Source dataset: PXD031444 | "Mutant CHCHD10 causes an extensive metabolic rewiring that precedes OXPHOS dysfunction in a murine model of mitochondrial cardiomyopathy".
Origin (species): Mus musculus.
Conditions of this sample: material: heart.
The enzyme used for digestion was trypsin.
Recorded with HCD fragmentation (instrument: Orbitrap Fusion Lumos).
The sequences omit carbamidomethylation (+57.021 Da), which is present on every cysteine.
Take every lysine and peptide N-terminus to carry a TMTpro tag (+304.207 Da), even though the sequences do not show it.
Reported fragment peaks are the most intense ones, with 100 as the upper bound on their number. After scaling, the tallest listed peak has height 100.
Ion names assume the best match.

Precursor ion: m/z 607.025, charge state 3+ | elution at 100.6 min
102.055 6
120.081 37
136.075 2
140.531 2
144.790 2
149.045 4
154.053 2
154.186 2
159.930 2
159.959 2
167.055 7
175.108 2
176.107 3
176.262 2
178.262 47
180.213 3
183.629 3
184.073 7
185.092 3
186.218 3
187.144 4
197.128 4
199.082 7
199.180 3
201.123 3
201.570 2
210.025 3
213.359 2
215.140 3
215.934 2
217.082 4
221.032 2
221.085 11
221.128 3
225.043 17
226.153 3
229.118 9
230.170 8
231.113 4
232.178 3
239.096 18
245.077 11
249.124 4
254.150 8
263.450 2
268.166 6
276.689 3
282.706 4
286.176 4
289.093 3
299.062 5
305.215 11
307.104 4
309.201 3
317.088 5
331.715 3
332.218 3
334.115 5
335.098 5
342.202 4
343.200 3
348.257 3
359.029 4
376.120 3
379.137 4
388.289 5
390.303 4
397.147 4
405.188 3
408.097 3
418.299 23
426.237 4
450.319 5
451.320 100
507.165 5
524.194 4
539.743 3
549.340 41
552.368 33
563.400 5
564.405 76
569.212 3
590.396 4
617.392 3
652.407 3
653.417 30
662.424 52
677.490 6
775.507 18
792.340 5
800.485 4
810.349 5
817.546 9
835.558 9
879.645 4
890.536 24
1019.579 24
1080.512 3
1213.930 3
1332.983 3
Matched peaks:
mz,ion
451.320,y1 +K
552.368,y2 +T
276.689,y2 2+
653.417,y3 +T
800.485,y4 +F
418.299,b1 +I
549.340,b2 +M
662.424,b3 +L
775.507,b4 +L
890.536,b5 +D
1019.579,b6 +E
390.303,a1
201.123,internal-LD-CO
217.082,internal-DE-CO
221.128,internal-FT-CO
229.118,internal-LD
231.113,internal-FT-H2O
245.077,internal-DE
249.124,internal-FT
342.202,internal-LLD
102.055,imm. E
120.081,imm. F
305.215,tag ion
Ranking:
1) IMLLDEFTTK [0.99]
Mods: only the fixed ones; Formula: C71[13C]14H141N13[15N]4O23S; Matched intensity: 50%; Backbone bonds with an ion: 9 of 9; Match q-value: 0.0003; Order not shown by the fragments: none